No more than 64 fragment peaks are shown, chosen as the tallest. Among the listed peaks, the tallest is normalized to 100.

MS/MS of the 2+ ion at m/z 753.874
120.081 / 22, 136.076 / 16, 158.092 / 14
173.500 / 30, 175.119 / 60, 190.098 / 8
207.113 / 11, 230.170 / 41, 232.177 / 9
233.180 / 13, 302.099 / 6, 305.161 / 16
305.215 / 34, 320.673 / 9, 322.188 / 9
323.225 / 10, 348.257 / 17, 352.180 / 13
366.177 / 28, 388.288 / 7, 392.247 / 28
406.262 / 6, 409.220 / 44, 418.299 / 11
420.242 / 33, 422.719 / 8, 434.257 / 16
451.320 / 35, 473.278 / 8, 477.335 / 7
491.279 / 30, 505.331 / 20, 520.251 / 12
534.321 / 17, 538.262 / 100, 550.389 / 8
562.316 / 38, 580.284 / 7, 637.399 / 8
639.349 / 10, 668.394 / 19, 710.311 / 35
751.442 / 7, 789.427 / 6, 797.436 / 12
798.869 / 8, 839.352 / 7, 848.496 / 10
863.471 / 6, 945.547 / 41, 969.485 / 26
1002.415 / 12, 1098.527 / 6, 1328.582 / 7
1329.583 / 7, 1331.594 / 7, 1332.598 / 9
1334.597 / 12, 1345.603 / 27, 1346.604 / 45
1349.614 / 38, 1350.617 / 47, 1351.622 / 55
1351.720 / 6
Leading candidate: [+304.2071]-SIYEGDESFR 99%
Bonds covered: 8 of 9
Protein match: RWD domain-containing protein 4 (Rwdd4, Q569B7)
Residues: 16-25
Species: Rattus norvegicus
Order not shown by the fragments: G5-D6
Marked peaks: 120.081: immonium F; 136.076: immonium Y; 158.092: y1-NH3; 175.119: y1; 302.099: int. EGD; 305.161: y2-NH3; 305.215: whole tag; 322.188: y2; 392.247: b1; 409.220: y3; 477.335: a2; 505.331: b2; 520.251: y4-H2O; 538.262: y4; 668.394: b3; 710.311: y6; 797.436: b4; 839.352: y7; 969.485: b6; 1002.415: y8; 1098.527: b7

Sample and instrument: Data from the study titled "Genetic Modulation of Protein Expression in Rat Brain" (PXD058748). The biological material was derived from Rattus norvegicus. Sample conditions: material: whole brain. The enzyme used for digestion was trypsin. Instrument: Orbitrap Fusion, HCD.